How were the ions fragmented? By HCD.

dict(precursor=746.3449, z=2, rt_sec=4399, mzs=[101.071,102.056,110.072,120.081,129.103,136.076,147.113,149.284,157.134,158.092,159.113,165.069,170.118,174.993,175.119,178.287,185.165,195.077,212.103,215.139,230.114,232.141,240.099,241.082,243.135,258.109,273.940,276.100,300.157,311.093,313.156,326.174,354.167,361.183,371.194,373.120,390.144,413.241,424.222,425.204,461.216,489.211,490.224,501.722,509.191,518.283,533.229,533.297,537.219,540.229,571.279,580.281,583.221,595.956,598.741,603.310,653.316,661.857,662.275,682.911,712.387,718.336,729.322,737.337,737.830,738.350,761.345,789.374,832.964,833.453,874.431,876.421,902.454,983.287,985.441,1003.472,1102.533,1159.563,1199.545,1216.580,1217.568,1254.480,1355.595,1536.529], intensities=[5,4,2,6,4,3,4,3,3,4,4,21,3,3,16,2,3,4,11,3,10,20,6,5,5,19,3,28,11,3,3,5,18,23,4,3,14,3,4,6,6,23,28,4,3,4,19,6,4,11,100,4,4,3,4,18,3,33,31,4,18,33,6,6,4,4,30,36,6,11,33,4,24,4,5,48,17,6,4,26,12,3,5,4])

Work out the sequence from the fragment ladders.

The precursor has m/z 746.3449 and charge 2+, which gives a neutral mass of 1490.675 Da.

With water plus a proton (19.018) as the starting point, the y ladder from the C-terminus reads:
y1 175.119: +156.101 = R
y2 232.141: +57.022 = G
y3 361.183: +129.042 = E
y5 533.229: +172.046 = a gap consistent with D + G
y6 662.275: +129.046 = E
y7 761.345: +99.070 = V
y8 874.431: +113.086 = L/I
y9 1003.472: +129.041 = E
y10 1102.533: +99.061 = V
y11 1216.580: +114.047 = N
Step from the last y ion to MH+: 275.10 = a gap consistent with M(+15.99) + Q

Here is the b series, read from the N-terminus and starting from a proton (1.007):
b2 276.100: +275.093 = a gap consistent with M(+15.99) + Q
b3 390.144: +114.044 = N
b4 489.211: +99.067 = V

Putting the steps together: (275.093 Da)NVELVE(172.046 Da)EGR. This is not a full sequence. Leu and Ile weigh the same, so both are written L.

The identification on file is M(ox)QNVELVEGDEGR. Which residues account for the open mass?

275.093: M(ox)Q, 275.094 by calculation
172.046: GD, 172.048 by calculation
The whole peptide comes to 1490.667 Da, against 1490.675 measured.

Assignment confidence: very strong, 99%
Annotation: 101.071 is Imm-Q | 102.056 is Imm-E | 158.092 is y1-NH3 | 175.119 is y1 | 212.103 is b2-CH4SO | 232.141 is y2 | 276.100 is b2 | 361.183 is y3 | 373.120 is b3-NH3 | 390.144 is b3 | 461.216 is a4 | 489.211 is b4 | 533.229 is y5 | 662.275 is y6 | 737.337 is prec-H2O++ | 737.830 is prec-NH3++ | 761.345 is y7 | 874.431 is y8 | 985.441 is y9-H2O | 1003.472 is y9 | 1102.533 is y10 | 1199.545 is y11-NH3 | 1216.580 is y11